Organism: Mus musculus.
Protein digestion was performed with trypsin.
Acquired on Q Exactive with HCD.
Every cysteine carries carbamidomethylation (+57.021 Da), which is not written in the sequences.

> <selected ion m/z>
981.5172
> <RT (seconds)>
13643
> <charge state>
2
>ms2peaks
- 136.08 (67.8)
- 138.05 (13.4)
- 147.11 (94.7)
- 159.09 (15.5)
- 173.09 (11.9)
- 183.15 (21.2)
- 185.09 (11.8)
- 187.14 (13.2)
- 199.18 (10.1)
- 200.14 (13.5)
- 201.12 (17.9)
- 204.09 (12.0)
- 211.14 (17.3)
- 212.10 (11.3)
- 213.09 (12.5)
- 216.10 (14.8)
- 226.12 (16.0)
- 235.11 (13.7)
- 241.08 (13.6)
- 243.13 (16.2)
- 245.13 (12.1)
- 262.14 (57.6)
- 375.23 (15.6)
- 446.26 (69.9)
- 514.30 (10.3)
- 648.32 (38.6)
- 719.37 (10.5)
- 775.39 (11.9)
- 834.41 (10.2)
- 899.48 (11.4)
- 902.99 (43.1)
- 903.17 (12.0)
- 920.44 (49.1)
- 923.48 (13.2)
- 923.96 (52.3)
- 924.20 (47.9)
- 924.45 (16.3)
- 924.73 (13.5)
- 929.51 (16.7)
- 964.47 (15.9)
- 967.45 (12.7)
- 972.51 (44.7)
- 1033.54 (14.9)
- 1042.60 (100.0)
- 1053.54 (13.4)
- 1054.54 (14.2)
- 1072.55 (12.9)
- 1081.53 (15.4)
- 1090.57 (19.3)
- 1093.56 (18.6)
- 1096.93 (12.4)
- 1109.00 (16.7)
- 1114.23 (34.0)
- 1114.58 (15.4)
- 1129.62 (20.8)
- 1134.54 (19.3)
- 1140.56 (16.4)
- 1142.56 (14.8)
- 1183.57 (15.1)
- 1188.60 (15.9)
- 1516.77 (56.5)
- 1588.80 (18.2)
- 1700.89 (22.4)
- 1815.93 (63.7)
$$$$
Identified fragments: none
Leading candidate: unknown